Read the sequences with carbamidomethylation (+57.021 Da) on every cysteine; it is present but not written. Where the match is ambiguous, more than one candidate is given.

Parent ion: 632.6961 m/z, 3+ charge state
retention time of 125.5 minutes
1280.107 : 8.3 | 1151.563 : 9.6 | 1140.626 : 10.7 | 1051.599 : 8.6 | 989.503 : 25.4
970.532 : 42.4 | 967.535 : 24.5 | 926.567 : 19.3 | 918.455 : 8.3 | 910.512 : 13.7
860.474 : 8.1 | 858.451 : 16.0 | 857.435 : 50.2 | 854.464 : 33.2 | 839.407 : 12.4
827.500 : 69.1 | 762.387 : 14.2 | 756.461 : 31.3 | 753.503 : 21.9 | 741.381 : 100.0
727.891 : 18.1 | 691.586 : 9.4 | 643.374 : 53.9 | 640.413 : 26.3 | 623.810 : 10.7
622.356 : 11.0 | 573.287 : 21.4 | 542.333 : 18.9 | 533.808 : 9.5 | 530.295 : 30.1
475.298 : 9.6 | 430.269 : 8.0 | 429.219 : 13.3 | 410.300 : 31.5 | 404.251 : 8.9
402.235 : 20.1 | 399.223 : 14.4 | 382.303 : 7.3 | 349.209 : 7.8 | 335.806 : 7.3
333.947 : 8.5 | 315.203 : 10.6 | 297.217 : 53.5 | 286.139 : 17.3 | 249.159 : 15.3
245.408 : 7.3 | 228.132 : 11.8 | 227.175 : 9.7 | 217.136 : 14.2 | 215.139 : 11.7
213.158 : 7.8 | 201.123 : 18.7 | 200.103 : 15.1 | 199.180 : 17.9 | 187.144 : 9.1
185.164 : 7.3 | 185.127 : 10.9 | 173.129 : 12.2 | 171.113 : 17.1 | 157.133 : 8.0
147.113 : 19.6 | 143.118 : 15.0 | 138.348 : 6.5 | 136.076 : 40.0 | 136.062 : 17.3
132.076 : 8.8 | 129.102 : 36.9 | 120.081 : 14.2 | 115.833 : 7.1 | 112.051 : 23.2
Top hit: SKNEVIADIVALLQSPAK
Estimated confidence: almost certain, 99%
Modified residues: none
Theoretical neutral mass: 1895.0728 Da
Precursor error: -3.3 ppm
Intensity explained: 30%
Backbone bonds with an ion: 9 of 17
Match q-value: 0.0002
Measured neutral mass: 1895.066 Da
Annotation:
| m/z | ion |
|---|---|
| 129.102 | y1-H2O |
| 147.113 | y1 |
| 201.123 | y2-NH3 |
| 315.203 | y3 |
| 399.223 | int(VIAD) |
| 402.235 | y4 |
| 429.219 | b8^2 |
| 530.295 | y5 |
| 643.374 | y6 |
| 756.461 | y7 |
| 827.500 | y8 |
| 857.435 | b8 |
| 926.567 | y9 |
| 1140.626 | b11 |

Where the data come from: Digestion: trypsin. Instrument = Orbitrap Exploris 480; fragmentation = HCD.